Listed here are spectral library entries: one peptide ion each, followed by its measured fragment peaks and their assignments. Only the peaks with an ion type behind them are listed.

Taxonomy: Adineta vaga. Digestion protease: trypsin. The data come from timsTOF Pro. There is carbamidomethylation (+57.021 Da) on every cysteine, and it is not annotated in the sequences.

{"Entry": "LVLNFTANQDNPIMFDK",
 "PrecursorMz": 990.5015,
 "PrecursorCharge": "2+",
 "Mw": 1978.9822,
 "Mz": [1979.989,540.249,1767.837,750.387,409.209,587.356,1221.557,1292.596,1107.511,979.453,864.428,688.404,1749.813,1394.645,1540.710,1654.752,1393.644,440.287,559.360,741.424,1230.612,759.437,474.274,570.328,671.379,1001.537,742.413,262.140,375.205],
 "intensity": [100,27,25,24,20,17,17,17,14,12,12,11,10,10,9,9,8,8,7,6,6,6,6,5,5,5,4,4,4],
 "ion": ["precursor","y4","y15","y6","y3","b5","y10","y11","y9","y8","y7","b6","y15-18","y12+i","y13","y14","y12","b4","a5","b7-18","b11","b7","VLNF internal","b5-17","b6-17","b9","b7-17","y2","LNF internal"]}
Confidence: 99%